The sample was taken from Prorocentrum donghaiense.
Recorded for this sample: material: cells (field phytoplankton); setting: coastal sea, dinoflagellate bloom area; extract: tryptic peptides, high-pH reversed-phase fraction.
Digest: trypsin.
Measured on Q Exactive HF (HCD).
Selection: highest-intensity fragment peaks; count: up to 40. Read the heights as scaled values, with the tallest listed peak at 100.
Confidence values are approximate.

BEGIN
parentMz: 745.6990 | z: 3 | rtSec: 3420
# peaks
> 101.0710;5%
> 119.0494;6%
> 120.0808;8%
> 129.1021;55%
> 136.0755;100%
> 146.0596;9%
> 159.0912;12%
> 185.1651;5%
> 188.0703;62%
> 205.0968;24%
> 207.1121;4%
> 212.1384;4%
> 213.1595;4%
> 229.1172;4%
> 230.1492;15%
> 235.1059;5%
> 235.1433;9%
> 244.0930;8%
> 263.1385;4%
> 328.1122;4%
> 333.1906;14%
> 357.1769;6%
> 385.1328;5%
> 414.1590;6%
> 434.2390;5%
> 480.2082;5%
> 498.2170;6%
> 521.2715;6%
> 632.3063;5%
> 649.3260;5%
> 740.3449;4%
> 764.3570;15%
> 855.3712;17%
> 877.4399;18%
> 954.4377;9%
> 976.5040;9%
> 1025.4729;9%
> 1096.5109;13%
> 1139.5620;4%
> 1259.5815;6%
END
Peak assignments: -
Leading candidate: none found
Neutral mass: 2234.075 Da